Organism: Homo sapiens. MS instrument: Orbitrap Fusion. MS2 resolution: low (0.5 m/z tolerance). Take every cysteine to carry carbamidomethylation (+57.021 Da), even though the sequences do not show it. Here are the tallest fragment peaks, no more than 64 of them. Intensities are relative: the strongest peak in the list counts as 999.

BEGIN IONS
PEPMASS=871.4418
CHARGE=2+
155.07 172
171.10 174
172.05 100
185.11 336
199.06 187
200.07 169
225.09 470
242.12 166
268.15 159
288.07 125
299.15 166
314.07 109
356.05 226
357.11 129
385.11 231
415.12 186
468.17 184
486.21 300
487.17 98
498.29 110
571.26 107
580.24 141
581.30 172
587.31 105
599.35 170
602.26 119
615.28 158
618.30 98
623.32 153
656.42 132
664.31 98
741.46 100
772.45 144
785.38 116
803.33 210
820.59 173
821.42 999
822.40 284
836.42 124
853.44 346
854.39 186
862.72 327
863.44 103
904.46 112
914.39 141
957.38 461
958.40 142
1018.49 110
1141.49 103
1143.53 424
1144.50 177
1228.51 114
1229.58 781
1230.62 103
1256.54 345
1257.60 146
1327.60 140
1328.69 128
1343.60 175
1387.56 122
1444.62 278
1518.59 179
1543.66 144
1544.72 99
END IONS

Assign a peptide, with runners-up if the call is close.
  TPSEALWK[Label:13C(6)15N(2)]PTHEDSK[Label:13C(6)15N(2)]: firm, 99%

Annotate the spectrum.
y7 at 821.42, y2-NH3 at 225.09, y8 at 957.38, y9 at 1143.53, y10 at 1256.54, parent-H2O++ at 862.72, y4 or b5 at 486.21, y7 isotope at 822.40, y7-H2O at 803.33, b2 at 199.06, b4 at 415.12, b5-H2O or y4-H2O at 468.17, y9 isotope at 1144.50, a2 at 171.10, b6-H2O at 581.30, y1 at 155.07, b6 at 599.35, y2 at 242.12, b3-H2O at 268.15, y5 at 623.32, y10 isotope at 1257.60, y13++ at 772.45, y13 at 1543.66, y8 isotope at 958.40, y11 at 1327.60, y3 at 357.11, y11 isotope at 1328.69, b7 at 785.38, b8-NH3 at 904.46, b9 at 1018.49, a6 at 571.26, y13 isotope at 1544.72, y11++ at 664.31

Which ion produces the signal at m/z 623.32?
You are looking at y5 at m/z 623.32, which corresponds to the last 5 residues (HEDSK), charge 1+.

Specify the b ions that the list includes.
b2, b4, b6, b7 and b9.